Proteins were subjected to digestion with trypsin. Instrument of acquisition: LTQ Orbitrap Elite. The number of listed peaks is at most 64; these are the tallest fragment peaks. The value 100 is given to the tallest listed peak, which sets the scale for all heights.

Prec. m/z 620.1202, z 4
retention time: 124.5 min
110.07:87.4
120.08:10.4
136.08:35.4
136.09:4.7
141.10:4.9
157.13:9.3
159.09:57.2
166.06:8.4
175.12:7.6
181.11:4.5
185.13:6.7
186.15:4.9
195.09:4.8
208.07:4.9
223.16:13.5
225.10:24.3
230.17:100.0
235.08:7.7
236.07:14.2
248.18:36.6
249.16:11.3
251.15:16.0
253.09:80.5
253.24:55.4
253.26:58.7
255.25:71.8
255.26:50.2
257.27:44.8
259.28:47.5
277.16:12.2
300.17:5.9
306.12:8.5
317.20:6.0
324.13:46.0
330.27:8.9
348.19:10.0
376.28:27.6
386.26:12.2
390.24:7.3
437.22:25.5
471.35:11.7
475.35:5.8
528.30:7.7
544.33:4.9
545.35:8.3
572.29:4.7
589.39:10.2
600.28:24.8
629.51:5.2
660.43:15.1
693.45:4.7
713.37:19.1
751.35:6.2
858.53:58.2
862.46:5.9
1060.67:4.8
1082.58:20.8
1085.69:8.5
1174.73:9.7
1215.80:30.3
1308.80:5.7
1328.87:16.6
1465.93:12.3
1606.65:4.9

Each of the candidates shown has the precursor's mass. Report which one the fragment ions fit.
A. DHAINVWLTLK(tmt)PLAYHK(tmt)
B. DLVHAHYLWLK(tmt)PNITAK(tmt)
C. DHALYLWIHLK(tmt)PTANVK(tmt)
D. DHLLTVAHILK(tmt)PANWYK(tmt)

C
A count of matched b and y ions gives 4 for A, 1 for B, 13 for C and 2 for D.

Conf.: 99%
Annotation:
110.07: Imm-H
136.08: Imm-Y
157.13: AL-CO internal
159.09: Imm-W
185.13: AL internal
223.16: IH-CO internal
225.10: a2
230.17: whole tag
235.08: b2-H2O
249.16: LY-CO internal
251.15: IH internal
253.09: b2
277.16: LY internal
300.17: LW internal
306.12: b3-H2O
324.13: b3
348.19: ALY internal
376.28: y1
390.24: LYL internal
437.22: b4
471.35: LK(tmt) internal
475.35: y2
572.29: a5
589.39: y3
600.28: b5
660.43: y4
713.37: b6
858.53: y6
1215.80: y7
1328.87: y8
1465.93: y9